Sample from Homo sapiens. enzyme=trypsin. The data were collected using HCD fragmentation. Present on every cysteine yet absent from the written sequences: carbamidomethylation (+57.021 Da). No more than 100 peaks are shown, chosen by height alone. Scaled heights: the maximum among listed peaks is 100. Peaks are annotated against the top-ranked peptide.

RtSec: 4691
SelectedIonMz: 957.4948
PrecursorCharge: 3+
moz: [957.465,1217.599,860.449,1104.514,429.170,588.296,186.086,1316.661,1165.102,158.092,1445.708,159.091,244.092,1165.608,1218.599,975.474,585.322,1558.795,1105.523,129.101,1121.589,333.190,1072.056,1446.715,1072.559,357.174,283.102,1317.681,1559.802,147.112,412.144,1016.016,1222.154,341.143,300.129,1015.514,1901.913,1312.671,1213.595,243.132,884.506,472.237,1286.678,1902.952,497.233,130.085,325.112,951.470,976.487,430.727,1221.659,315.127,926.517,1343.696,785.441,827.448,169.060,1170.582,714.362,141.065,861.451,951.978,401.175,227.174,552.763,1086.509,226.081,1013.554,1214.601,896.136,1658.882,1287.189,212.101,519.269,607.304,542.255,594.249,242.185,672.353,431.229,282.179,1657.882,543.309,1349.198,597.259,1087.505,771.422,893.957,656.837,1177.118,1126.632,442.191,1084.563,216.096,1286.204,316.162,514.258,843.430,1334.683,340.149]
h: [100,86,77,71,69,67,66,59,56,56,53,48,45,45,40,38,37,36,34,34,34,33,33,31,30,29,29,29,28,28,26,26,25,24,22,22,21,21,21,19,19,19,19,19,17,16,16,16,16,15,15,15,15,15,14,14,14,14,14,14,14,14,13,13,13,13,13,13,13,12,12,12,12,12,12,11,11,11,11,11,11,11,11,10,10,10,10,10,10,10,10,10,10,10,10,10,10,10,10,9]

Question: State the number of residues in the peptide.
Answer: Residues: 24.

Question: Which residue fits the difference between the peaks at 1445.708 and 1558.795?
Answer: With a residue mass of 113.084, leucine or isoleucine (L/I) matches the gap of 113.087.

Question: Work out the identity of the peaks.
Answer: [(1217.599, "y9"), (860.449, "y6"), (1104.514, "y8"), (429.170, "b4"), (186.086, "b2"), (1316.661, "y10"), (1165.102, "y19^2"), (158.092, "a2"), (1445.708, "y11"), (159.091, "imm(W)"), (244.092, "internal-NE"), (1165.608, "y19^2 iso1"), (1218.599, "y9 iso1"), (975.474, "y7"), (1558.795, "y12"), (1105.523, "y8 iso1"), (129.101, "y1-H2O"), (1121.589, "y18^2"), (333.190, "y2"), (1072.056, "y17^2"), (1446.715, "y11 iso1"), (1072.559, "y17^2 iso1"), (357.174, "internal-NEL"), (283.102, "b3-NH3"), (1559.802, "y12 iso1"), (147.112, "y1"), (412.144, "b4-NH3"), (1016.016, "y16^2 iso1"), (1222.154, "y20^2 iso1"), (300.129, "b3"), (1015.514, "y16^2"), (1901.913, "y15"), (1312.671, "b12"), (1213.595, "b11"), (243.132, "internal-EL"), (472.237, "internal-KDEV"), (130.085, "y1-NH3"), (951.470, "y15^2"), (430.727, "y6^2"), (1221.659, "y20^2"), (315.127, "internal-ANE"), (169.060, "b2-NH3"), (861.451, "y6 iso1"), (951.978, "y15^2 iso1"), (401.175, "a4"), (552.763, "y8^2"), (1086.509, "y8-H2O"), (226.081, "internal-NE-H2O"), (1214.601, "b11 iso1"), (519.269, "y3"), (607.304, "b11^2"), (542.255, "b5"), (242.185, "internal-LK"), (431.229, "y6^2 iso1"), (1087.505, "y8-H2O iso1"), (893.957, "y14^2"), (656.837, "b12^2"), (1084.563, "b10"), (216.096, "internal-NE-CO"), (316.162, "y2-NH3"), (514.258, "a5"), (843.430, "y6-NH3"), (1334.683, "y22-NH3^2")]

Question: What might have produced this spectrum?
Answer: NANELSVLKDEVLEVLEDGRQWWK
Probability: 99%

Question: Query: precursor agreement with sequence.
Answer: Calculated m/z 957.4943 implies an error of +0.5 ppm.